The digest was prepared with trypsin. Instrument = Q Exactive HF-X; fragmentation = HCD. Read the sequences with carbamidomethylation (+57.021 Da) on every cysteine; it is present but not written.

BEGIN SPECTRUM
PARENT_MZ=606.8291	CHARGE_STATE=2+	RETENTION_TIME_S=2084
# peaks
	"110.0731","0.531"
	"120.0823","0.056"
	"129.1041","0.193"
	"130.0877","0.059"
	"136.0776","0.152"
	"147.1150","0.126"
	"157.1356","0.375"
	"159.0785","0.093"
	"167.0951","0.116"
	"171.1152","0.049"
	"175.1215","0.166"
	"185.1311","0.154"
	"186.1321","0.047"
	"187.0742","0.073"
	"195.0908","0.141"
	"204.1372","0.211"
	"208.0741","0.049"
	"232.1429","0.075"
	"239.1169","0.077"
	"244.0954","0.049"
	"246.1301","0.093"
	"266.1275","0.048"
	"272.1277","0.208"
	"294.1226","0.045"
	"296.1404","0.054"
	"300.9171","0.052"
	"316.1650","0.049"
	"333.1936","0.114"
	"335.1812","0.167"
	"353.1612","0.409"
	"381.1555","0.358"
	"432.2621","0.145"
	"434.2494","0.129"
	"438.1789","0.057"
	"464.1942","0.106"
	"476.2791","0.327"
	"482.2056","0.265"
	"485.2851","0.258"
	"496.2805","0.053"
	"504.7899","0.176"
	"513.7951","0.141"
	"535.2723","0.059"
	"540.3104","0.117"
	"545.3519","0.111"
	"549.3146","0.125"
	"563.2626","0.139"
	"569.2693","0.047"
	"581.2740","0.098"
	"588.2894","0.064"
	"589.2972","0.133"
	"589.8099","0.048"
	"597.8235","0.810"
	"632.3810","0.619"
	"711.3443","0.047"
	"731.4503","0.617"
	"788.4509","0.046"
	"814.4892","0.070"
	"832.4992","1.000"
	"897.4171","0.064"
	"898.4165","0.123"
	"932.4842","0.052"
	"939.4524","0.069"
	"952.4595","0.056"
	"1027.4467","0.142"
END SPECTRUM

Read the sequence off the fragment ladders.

The neutral mass calculated from the precursor m/z 606.8291 and charge 2+ is 1211.644 Da.

y-ion series, C-terminus onward, starting at 19.018 (water plus a proton):
y1 175.1215: +156.1037 = R
y2 232.1429: +57.0214 = G
y3 333.1936: +101.0507 = T
y4 432.2621: +99.0685 = V
y5 545.3519: +113.0898 = L/I
y6 632.3810: +87.0291 = S
y7 731.4503: +99.0693 = V
y8 832.4992: +101.0489 = T
How far from the last y ion to MH+? 380.15 = a gap (residues unknown)

From the N-terminus, the b series, with one proton (1.007) as its origin:
b? 187.0742: +186.0669 = a gap that fits W, or A + D, or E + G (order open)
b? 244.0954: +57.0212 = G
b? 381.1555: +137.0601 = H
b? 482.2056: +101.0501 = T
b? 581.2740: +99.0684 = V

That gives [186.0669 Da]GHTVSLVTGR; these steps do not settle the rest. Leu and Ile weigh the same, so both are written L.

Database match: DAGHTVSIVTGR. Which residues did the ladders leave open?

186.0669 Da is DA, whose residues add up to 186.064.
Peptide mass: 1211.626 Da (calculated).

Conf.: 99%
Fragment ions: {"y1": 175.1215, "y2": 232.1429, "y3": 333.1936, "y4": 432.2621, "y5": 545.3519, "y6": 632.3810, "y7": 731.4503, "y8": 832.4992, "y9++": 485.2851, "y10++": 513.7951, "y11++": 549.3146, "b2": 187.0742, "b3": 244.0954, "b4": 381.1555, "b5": 482.2056, "b6": 581.2740, "y3-NH3": 316.1650, "y8-H2O": 814.4892, "y9-H2O++": 476.2791, "y10-H2O++": 504.7899, "y11-H2O++": 540.3104, "b5-H2O": 464.1942, "b6-H2O": 563.2626, "a2": 159.0785, "a4": 353.1612, "precursor-H2O++": 597.8235, "int GH-CO": 167.0951, "int GH": 195.0908, "int HT": 239.1169, "int AGH": 266.1275, "int GHT": 296.1404, "Imm-H": 110.0731}